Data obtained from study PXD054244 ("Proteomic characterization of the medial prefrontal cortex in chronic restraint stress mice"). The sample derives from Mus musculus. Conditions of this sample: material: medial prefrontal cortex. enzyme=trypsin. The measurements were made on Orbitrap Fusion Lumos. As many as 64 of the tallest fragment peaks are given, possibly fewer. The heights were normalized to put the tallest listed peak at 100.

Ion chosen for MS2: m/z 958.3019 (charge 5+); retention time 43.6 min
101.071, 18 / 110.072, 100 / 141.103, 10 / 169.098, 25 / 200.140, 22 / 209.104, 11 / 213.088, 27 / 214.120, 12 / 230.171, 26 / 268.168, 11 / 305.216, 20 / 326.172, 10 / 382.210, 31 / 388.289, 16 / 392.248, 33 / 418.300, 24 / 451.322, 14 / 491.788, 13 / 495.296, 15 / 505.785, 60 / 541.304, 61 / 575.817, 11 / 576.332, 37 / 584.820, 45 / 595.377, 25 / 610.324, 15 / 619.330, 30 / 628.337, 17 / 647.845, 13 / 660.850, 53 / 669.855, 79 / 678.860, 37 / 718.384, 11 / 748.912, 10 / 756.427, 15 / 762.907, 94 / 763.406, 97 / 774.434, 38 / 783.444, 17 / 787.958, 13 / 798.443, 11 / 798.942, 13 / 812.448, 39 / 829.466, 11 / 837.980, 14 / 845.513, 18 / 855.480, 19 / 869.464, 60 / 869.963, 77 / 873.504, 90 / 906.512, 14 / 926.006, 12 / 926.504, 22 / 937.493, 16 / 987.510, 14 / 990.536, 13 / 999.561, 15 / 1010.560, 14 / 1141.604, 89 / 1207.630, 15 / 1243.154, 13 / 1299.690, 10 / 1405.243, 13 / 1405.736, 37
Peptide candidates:
1) (+304.21)-SPSPTVHASSTPAVNIQPDIAGGWDWHTK(+304.21)PGGFGMGSK(+304.21), 0.99
Modifications: a TMTpro tag on the N-terminus, a TMTpro tag on K29 and a TMTpro tag on K38; Calculated monoisotopic mass: 4786.4747 Da; Backbone bonds with an ion: 20 of 37; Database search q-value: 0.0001; Source protein: Auxilin (Dnajc6, Q80TZ3); Species: Mus musculus; Observed mass: 4786.473 Da; Order not fixed by the main ion series: P2-S3, P4-T5, P12-A13, Q17-D25, T28-K29, P30-F33, G34-M35, G36-S37
Peaks accounted for:
| m/z | ion |
|---|---|
| 110.072 | immonium H |
| 763.406 | b_13++ 13C |
| 762.907 | b_13++ |
| 873.504 | b_6 |
| 1141.604 | y_9 |
| 669.855 | b_11-H2O++ |
| 869.963 | b_15++ 13C |
| 541.304 | b_8++ |
| 505.785 | b_7++ |
| 869.464 | b_15++ |
| 584.820 | b_9++ |
| 812.448 | b_14++ |
| 774.434 | b_5 |
| 678.860 | b_11++ |
| 576.332 | b_3 |
| 392.248 | b_1 |
| 382.210 | PAVN internal |
| 619.330 | b_10-H2O++ |
| 213.088 | PD internal |
| 595.377 | y_3 |
| 169.098 | PA internal |
| 926.504 | b_16++ 13C |
| 305.216 | whole tag |
| 845.513 | a_6 |
| 101.071 | immonium Q |
| 783.444 | y_5 |
| 628.337 | b_10++ |
| 495.296 | PAVNI internal |
| 756.427 | b_5-H2O |
| 999.561 | y_13++ |
| 451.322 | y_1 |
| 1010.560 | b_7 |
| 906.512 | y_12++ |
| 837.980 | y_11++ |
| 214.120 | VN internal |
| 926.006 | b_16++ |
| 575.817 | b_9-H2O++ |
| 268.168 | PAV internal |
| 209.104 | HA internal |
| 718.384 | b_12-H2O++ |
| 829.466 | y_11-NH3++ |
| 141.103 | PA-CO internal |
| 326.172 | PDI internal |